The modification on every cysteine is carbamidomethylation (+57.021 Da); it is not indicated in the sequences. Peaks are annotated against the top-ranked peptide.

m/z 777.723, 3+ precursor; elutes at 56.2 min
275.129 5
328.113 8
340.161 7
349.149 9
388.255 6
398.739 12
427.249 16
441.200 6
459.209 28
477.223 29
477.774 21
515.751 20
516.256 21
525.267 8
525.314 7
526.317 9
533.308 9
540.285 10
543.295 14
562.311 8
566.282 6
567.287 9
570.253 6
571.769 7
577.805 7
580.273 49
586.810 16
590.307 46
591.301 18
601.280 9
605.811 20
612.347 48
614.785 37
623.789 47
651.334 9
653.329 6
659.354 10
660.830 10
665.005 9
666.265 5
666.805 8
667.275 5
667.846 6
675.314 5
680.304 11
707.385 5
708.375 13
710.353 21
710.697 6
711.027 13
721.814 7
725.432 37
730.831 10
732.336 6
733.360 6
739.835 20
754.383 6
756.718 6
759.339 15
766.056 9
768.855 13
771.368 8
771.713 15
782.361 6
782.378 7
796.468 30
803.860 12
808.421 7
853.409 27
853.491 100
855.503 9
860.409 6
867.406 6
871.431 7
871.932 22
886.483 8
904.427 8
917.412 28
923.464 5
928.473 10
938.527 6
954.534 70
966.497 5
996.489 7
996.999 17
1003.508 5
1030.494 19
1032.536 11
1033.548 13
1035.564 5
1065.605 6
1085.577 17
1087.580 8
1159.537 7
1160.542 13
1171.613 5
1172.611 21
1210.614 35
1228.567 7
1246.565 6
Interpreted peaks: 853.491 (y8), 954.534 (y9), 580.273 (b10++), 612.347 (y5), 623.789 (b11++), 590.307 (b5), 725.432 (y6), 614.785 (b11-H2O++), 796.468 (y7), 477.223 (b4), 917.412 (b8), 459.209 (b8++), 1172.611 (y11), 477.774 (y9++), 710.353 (y19+++), 516.256 (b9++ isotope), 515.751 (b9++), 739.835 (b13++), 1030.494 (b9), 1085.577 (y10), 586.810 (y11++), 427.249 (y8++), 759.339 (b14-H2O++), 771.713 (p-H2O+++), 543.295 (y10++), 803.860 (b15++), 398.739 (y7++), 680.304 (b12-H2O++), 730.831 (b13-H2O++), 651.334 (y12++), 328.113 (int. PDD), 562.311 (a5), 340.161 (b3), 1228.567 (b11-H2O), 871.431 (y16++), 525.314 (y4), 996.489 (y18++), 1159.537 (b10), 577.805 (y11-H2O++), 1246.565 (b11), 860.409 (b16++), 388.255 (y3), 441.200 (int. LPDD)
Peptide: TTHHLPDDLESMTGAISHLQK (almost certain, 99%)
Formula: C99H159N29O34S
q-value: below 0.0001
Precursor neutral mass: 2330.147 Da
Order not fixed by the main ion series: P6-D8, L19-K21

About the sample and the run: The origin of the sample is Adineta vaga. Experimental condition: material: whole animal soluble protein extract. Peptides were produced with trypsin as the protease. Instrument of acquisition: timsTOF Pro.